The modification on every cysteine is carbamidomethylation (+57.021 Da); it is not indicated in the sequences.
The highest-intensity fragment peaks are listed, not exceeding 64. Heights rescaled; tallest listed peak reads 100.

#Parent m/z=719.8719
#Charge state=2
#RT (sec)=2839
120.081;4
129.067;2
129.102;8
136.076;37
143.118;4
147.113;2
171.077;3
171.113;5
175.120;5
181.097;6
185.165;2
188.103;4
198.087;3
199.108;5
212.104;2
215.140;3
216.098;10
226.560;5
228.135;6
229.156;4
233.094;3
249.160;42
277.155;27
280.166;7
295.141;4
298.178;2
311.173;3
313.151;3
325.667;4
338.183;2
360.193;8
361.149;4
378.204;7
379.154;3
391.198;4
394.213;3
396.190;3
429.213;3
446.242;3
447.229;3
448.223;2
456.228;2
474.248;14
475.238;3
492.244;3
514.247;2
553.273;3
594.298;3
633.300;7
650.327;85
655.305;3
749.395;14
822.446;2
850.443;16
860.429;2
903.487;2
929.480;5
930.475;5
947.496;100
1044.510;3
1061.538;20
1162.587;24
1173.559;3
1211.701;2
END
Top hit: YLTNPTVPSQYR (secure)
Modifications: none
Explained intensity: 83%
Cleavages seen: 9 of 11
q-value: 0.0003
Protein match: Chloramphenicol acetyltransferase (Ferpe_1105, H9UCG6)
Organism: Fervidobacterium pennivorans
Precursor neutral mass: 1437.729 Da
Residues the ladder does not order: Y1-L2, S9-Q10
Marked peaks:
136.076,Y immonium
171.113,internal PT-CO
175.120,y1
181.097,internal PT-H2O
188.103,internal TN-CO
198.087,internal TN-H2O
199.108,internal PT
212.104,internal NP
215.140,internal LT
216.098,internal TN
249.160,a2
277.155,b2
280.166,internal PTV-H2O
295.141,internal TNP-H2O
298.178,internal PTV
313.151,internal TNP
338.183,y2
360.193,b3-H2O
378.204,b3
474.248,y8^2
492.244,b4
553.273,y4
633.300,y5-NH3
650.327,y5
749.395,y6
850.443,y7
929.480,y8-H2O
930.475,y8-NH3
947.496,y8
1044.510,y9-NH3
1061.538,y9
1162.587,y10

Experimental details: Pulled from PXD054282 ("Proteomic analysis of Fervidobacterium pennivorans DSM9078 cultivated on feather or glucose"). This sample is of Fervidobacterium pennivorans DSM 9078 origin. Cleaved with trypsin. The instrument in this experiment was Orbitrap Exploris 480.